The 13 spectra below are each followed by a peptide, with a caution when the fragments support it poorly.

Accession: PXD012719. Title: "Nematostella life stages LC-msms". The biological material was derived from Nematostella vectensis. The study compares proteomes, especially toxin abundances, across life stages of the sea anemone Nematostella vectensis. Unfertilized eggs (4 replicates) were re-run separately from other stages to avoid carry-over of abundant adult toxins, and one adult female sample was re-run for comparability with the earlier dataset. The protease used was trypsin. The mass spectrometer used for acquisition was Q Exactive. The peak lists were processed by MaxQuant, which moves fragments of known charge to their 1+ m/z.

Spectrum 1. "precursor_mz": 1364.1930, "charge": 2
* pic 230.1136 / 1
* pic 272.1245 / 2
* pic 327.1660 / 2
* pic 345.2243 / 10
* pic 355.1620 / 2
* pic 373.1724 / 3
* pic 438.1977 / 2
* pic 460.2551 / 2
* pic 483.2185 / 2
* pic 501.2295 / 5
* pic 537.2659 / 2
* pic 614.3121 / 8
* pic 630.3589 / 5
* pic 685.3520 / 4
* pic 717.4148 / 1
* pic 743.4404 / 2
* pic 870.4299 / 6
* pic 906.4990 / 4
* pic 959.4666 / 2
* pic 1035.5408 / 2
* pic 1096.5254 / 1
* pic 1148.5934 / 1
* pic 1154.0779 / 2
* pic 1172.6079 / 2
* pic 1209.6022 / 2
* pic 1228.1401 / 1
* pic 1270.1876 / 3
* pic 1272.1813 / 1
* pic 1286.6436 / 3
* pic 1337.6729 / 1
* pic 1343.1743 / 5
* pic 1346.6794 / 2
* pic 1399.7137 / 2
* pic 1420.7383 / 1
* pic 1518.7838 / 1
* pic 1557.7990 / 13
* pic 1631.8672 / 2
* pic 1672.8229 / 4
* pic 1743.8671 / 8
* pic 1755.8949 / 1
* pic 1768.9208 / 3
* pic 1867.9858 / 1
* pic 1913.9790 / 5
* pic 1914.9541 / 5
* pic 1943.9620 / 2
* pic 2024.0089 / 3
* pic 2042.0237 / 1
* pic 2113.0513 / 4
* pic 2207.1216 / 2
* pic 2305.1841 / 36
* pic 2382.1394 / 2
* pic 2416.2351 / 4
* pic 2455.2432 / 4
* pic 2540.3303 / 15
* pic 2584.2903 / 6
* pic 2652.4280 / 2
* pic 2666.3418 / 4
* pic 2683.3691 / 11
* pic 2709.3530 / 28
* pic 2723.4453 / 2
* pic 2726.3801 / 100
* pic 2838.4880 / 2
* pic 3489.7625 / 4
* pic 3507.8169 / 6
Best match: FFQPPQDVHLQELSAAAMSGLEALK, 90%
Labelled peaks: 717.41 y7, 1148.59 y12, 1518.78 y15, 1631.87 y16, 1768.92 y17, 1867.99 y18, 2305.18 y22, 959.47 b8, 1096.53 b9, 1209.60 b10, 1337.67 b11, 2416.24 y23-NH3

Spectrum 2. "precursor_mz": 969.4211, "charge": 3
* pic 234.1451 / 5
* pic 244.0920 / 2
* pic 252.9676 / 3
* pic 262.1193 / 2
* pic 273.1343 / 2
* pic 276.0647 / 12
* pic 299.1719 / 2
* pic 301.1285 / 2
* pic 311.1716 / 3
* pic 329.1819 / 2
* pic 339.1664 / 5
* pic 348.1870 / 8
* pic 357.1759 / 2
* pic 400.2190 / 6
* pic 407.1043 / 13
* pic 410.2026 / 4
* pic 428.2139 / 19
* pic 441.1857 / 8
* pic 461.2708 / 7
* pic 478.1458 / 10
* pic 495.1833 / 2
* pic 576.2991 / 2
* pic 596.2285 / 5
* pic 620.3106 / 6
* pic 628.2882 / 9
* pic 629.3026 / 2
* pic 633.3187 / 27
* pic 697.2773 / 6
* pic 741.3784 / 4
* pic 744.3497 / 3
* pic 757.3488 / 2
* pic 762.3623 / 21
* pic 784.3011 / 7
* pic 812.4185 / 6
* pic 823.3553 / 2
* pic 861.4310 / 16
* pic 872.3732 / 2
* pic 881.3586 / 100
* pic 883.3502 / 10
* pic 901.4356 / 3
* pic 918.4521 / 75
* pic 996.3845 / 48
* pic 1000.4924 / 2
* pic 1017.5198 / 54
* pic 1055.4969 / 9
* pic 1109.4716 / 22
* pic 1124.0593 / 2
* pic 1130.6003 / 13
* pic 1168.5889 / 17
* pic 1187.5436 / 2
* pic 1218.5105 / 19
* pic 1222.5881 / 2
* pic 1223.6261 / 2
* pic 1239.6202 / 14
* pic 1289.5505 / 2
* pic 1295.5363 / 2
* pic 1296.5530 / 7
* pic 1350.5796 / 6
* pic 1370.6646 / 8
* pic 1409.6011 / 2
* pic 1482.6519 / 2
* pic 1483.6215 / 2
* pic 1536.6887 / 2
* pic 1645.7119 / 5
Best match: IAMPASSWLDDYFNWIDPSTTC[+57.0215]C[+57.0215]R, 90%
Labelled peaks: 495.18 y3, 596.23 y4, 697.28 y5, 784.30 y6, 881.36 y7, 441.19 y7 2+, 996.38 y8, 1109.47 y9, 1295.54 y10, 1409.60 y11, 1187.54 b11, 1350.58 b12, 478.15 y3-NH3

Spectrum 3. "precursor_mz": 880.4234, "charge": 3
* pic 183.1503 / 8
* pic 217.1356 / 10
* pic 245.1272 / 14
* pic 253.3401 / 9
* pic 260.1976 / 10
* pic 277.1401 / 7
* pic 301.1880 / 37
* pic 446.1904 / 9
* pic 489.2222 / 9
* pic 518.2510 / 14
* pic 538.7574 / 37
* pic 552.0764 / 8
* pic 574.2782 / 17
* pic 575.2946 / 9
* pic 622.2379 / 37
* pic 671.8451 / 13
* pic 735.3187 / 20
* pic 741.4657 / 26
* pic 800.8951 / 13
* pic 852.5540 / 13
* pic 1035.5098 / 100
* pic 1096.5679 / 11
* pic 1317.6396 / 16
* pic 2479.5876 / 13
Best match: TENC[+57.0215]YPLVVASDAAIPFMMDIPGK, 60%
Labelled peaks: 301.19 y3, 1035.51 y9, 518.25 y9 2+, 622.24 internal PFMMD, 735.32 internal PFMMDI

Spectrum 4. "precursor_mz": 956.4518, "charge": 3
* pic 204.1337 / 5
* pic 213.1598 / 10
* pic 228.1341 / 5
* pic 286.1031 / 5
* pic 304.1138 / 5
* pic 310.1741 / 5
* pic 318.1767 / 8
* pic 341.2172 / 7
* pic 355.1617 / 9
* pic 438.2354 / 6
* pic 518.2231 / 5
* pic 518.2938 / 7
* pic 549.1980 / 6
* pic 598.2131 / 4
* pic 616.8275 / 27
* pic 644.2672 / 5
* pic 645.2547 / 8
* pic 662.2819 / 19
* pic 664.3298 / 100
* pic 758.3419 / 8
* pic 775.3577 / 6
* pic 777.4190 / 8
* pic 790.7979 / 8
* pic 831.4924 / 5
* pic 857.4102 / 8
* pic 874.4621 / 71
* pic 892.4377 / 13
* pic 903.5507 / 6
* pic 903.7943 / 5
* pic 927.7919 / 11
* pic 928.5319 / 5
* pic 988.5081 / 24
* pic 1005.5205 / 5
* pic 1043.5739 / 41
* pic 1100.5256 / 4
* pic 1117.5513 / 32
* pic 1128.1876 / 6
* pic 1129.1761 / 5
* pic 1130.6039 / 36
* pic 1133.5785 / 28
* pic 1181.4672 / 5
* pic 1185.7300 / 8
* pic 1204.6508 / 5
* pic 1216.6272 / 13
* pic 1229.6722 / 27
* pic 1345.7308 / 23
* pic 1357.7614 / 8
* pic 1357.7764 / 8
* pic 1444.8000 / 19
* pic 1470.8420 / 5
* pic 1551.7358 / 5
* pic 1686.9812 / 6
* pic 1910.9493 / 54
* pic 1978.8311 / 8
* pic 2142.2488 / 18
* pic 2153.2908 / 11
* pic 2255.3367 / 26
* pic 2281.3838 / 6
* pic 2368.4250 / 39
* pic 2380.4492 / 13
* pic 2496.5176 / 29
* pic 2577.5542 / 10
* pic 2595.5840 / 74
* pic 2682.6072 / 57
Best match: SSEMNILVQQADGDYVENPLPEQYK, 99%
Labelled peaks: 310.17 y2, 438.24 y3, 664.33 y5, 777.42 y6, 874.46 y7, 988.51 y8, 1117.55 y9, 1216.63 y10, 1551.74 y13, 304.11 b3, 549.20 b5, 662.28 b6, 775.36 b7, 1100.53 y9-NH3, 286.10 b3-H2O, 644.27 b6-H2O, 645.25 b6-NH3, 758.34 b7-NH3, 857.41 b8-NH3, 341.22 internal NIL, 355.16 internal PEQ, 518.22 internal PEQY

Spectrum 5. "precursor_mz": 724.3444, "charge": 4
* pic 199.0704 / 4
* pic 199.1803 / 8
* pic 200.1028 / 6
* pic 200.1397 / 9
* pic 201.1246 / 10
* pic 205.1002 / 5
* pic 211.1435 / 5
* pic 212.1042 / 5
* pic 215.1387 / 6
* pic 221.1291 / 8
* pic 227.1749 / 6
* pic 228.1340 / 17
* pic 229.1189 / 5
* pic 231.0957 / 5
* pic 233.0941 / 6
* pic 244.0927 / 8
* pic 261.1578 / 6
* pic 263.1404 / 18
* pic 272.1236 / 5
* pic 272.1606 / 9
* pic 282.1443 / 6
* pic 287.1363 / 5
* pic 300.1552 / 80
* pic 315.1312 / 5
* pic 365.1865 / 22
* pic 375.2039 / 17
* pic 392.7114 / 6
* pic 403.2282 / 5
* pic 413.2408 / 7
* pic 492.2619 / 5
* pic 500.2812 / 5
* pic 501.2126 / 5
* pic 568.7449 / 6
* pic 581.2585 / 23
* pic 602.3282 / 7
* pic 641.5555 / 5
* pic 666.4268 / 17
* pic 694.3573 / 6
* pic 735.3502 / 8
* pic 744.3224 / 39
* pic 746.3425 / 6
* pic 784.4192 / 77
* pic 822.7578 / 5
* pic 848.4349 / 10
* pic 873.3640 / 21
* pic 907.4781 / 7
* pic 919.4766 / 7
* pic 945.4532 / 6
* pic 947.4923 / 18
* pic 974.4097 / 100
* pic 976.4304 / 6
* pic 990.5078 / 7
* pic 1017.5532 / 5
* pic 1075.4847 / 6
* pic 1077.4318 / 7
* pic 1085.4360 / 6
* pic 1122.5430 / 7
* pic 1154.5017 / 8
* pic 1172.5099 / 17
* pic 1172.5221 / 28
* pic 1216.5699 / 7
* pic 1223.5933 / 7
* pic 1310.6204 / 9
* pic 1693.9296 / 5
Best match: DAILSTFGTAFHSIFNPTTEYSESMK, 90%
Labelled peaks: 365.19 y3, 581.26 y5, 744.32 y6, 873.36 y7, 974.41 y8, 1172.51 y10, 300.16 b3, 413.24 b4, 1154.50 y10-H2O, 282.14 b3-H2O, 272.16 a3, 199.18 internal IL-CO, 201.12 internal LS, 212.10 internal NP, 227.17 internal IL, 231.10 internal TE, 261.16 internal IF, 375.20 internal IFN

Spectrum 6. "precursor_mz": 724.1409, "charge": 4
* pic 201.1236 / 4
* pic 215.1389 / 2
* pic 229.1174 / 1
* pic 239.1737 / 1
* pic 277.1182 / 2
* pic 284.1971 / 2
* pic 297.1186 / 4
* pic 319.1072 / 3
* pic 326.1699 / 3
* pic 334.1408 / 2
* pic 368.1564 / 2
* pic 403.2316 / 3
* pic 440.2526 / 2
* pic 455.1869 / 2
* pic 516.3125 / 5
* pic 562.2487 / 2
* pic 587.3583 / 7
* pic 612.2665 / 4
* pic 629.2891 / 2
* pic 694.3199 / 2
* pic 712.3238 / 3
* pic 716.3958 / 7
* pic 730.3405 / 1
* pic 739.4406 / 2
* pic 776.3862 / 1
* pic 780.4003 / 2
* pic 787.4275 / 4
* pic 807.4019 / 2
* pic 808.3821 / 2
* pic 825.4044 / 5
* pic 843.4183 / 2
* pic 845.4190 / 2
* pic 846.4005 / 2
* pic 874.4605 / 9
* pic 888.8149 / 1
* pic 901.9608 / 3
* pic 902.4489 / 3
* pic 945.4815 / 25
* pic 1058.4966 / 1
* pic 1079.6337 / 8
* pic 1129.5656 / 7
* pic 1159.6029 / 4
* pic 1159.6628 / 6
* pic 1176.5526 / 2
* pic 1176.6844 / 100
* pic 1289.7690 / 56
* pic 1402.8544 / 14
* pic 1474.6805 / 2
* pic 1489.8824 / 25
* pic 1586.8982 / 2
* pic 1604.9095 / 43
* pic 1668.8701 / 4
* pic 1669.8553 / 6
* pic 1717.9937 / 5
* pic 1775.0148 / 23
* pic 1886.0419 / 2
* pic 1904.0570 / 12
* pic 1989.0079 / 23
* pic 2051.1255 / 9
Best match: EANASGVTLFEGLDSILPPSRPSGLPLR, 90%
Labelled peaks: 739.44 y7, 1079.63 y10, 1176.68 y11, 1289.77 y12, 1402.85 y13, 1489.88 y14, 1604.91 y15, 1717.99 y16, 1775.01 y17, 1904.06 y18, 2051.13 y19, 629.29 b7, 730.34 b8, 843.42 b9, 1176.55 b12, 1159.66 y11-NH3, 1586.90 y15-H2O, 1886.04 y18-H2O, 297.12 b3-H2O, 368.16 b4-H2O, 455.19 b5-H2O, 612.27 b7-NH3, 712.32 b8-H2O, 825.40 b9-H2O, 1474.68 b15-NH3, 201.12 internal VT, 215.14 internal TL, 229.12 internal LD, 277.12 internal FE, 334.14 internal FEG

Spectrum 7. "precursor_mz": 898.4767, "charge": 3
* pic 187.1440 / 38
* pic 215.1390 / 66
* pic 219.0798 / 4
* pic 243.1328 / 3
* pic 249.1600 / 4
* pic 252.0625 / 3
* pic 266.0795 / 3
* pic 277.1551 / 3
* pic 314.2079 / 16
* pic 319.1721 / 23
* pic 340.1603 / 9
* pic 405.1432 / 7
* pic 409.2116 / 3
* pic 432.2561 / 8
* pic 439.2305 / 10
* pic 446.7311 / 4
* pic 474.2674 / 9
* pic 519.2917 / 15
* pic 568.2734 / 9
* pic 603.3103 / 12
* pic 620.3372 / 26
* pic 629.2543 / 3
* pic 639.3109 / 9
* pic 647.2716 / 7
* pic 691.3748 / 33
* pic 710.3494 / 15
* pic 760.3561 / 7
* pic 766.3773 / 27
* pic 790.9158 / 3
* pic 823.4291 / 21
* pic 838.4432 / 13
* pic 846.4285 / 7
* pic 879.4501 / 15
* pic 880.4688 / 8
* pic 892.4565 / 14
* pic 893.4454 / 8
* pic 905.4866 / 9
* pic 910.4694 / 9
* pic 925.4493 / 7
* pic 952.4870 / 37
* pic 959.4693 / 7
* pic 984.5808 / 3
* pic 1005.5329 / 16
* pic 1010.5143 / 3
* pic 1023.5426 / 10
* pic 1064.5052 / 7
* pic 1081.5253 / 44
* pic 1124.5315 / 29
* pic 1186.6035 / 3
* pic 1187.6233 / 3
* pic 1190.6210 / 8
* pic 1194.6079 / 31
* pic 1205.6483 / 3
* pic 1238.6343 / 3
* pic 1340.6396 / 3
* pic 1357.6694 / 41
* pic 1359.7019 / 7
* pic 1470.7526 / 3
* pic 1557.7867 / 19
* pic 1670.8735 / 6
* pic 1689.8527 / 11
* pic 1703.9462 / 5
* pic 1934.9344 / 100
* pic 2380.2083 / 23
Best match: TLVPGGGAVEAALSIYLENFATSLGSR, 99%
Labelled peaks: 319.17 y3, 432.26 y4, 519.29 y5, 620.34 y6, 691.37 y7, 838.44 y8, 952.49 y9, 1081.53 y10, 1194.61 y11, 1357.67 y12, 1470.75 y13, 1557.79 y14, 1670.87 y15, 2380.21 y24, 1190.62 y24 2+, 215.14 b2, 314.21 b3, 1023.54 b12, 603.31 y6-NH3, 1064.51 y10-NH3, 1340.64 y12-NH3, 1005.53 b12-H2O, 1205.65 b14-H2O, 187.14 a2, 243.13 internal LE, 249.16 internal IY-CO, 277.16 internal IY, 340.16 internal PGGGA, 439.23 internal PGGGAV

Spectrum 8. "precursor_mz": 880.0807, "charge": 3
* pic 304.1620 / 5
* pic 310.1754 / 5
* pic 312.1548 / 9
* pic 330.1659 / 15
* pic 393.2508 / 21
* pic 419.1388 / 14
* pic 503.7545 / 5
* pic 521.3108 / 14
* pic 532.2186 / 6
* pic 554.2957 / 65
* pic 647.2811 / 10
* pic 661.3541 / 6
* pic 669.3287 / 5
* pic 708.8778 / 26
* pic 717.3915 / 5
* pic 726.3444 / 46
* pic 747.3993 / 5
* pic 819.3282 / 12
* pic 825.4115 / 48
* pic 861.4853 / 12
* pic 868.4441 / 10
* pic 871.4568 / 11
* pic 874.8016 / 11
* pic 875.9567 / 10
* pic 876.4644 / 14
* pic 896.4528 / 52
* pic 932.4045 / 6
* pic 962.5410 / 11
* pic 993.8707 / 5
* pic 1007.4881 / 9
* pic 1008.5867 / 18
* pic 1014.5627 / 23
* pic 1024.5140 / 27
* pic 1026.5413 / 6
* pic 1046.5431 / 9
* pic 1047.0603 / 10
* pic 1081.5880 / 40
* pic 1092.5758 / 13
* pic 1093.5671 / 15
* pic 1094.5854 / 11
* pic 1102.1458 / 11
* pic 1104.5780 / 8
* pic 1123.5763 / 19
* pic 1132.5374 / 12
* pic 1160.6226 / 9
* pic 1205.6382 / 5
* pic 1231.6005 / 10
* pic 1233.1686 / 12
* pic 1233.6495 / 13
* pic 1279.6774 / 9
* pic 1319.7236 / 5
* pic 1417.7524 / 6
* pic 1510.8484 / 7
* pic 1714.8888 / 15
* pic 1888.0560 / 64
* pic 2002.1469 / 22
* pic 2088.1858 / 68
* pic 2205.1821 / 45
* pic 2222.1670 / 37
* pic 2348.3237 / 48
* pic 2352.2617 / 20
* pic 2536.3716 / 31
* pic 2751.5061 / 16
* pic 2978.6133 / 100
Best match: none found

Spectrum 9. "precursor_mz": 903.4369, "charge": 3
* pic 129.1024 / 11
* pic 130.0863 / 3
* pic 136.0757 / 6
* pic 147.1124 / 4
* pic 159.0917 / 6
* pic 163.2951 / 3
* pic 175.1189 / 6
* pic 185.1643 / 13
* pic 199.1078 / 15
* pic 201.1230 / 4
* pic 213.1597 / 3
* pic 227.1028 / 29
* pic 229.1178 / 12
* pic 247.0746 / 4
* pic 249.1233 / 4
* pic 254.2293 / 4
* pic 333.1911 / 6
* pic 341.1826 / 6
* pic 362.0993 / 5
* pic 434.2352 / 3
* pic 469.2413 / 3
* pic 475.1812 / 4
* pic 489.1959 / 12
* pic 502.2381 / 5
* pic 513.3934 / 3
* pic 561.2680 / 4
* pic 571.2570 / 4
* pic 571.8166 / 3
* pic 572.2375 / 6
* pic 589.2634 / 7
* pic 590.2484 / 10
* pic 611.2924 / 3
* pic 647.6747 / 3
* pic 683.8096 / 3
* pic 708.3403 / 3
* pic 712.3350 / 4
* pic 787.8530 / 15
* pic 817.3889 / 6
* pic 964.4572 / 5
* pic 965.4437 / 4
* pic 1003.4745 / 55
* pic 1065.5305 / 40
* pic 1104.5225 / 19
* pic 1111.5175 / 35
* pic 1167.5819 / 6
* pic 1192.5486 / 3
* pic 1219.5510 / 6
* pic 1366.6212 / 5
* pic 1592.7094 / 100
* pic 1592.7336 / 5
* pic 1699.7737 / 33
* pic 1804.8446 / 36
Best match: none found

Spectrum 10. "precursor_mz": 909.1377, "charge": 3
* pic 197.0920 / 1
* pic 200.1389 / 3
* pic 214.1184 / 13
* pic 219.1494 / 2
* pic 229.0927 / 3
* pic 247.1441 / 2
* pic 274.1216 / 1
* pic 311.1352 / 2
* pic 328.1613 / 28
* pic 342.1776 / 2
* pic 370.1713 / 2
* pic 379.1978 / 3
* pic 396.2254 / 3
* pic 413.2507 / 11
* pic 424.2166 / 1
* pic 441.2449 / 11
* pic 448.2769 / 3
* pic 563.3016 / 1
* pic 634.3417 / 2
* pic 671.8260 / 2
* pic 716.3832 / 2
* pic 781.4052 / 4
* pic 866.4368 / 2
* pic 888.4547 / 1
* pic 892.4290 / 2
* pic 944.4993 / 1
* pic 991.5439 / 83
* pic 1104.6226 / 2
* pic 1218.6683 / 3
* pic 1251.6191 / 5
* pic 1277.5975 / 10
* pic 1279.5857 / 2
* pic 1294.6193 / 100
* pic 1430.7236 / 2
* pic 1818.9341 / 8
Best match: no confident match

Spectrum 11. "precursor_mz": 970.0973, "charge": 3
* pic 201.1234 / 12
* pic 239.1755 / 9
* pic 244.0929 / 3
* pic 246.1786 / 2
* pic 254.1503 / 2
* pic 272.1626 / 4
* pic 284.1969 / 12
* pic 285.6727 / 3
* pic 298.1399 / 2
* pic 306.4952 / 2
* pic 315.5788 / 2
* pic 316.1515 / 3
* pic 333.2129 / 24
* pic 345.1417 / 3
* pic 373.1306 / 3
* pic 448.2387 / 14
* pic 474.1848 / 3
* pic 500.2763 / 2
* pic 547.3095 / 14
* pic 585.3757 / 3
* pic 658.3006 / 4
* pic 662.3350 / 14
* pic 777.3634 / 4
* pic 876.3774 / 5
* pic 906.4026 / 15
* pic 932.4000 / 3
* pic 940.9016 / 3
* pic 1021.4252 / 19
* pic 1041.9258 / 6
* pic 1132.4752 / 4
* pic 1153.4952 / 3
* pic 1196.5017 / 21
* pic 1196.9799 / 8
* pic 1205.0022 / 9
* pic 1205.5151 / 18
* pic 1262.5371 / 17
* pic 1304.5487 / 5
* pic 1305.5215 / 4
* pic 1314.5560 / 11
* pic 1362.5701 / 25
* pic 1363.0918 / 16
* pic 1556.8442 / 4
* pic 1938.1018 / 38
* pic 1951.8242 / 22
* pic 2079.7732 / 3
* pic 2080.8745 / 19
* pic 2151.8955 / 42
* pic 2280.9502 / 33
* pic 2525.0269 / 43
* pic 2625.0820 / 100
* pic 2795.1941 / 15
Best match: LSPSKEDTGKPQEWEATSDDSEC[+57.0215]PSK, 40%
Labelled peaks: 2151.90 y19, 1262.54 y22 2+, 2795.19 y25, 932.40 y25 3+, 201.12 b2

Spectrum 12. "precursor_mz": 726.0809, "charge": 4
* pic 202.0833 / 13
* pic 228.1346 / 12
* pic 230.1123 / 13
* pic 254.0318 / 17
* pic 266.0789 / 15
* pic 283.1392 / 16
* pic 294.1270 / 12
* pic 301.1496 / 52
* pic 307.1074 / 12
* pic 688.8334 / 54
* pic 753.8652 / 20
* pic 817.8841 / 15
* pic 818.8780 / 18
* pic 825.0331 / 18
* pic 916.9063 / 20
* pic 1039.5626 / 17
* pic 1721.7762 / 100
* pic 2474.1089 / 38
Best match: NSVQPEQGPDQSEEPNSASDKKGEESK, 60%
Labelled peaks: 688.83 y13 2+, 1721.78 y16, 825.03 y23 3+, 202.08 b2, 301.15 b3, 916.91 y17-NH3 2+, 283.14 b3-H2O, 228.13 internal VQ

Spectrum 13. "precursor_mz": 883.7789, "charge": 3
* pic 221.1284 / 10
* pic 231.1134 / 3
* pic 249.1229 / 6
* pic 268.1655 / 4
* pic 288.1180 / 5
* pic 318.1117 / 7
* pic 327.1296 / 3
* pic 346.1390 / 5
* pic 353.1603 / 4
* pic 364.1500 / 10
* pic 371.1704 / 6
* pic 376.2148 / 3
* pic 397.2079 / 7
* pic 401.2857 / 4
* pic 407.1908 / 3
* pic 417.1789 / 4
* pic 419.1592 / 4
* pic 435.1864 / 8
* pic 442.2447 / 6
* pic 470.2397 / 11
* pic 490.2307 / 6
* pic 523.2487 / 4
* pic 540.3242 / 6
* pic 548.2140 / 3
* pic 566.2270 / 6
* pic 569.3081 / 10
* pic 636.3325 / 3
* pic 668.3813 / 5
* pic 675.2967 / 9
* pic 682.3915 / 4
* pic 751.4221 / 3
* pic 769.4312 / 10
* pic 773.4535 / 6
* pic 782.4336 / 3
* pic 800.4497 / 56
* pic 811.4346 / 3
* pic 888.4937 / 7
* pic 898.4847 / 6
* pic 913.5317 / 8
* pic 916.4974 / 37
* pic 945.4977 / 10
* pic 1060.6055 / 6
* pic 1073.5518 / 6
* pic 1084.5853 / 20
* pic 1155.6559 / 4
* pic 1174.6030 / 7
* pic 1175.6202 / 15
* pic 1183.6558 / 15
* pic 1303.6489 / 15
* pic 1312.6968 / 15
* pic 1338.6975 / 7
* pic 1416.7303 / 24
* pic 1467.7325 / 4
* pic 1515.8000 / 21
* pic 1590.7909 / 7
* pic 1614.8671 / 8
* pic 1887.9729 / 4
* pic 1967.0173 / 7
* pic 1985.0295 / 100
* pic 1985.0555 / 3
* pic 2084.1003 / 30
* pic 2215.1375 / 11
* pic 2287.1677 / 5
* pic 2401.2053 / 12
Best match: none found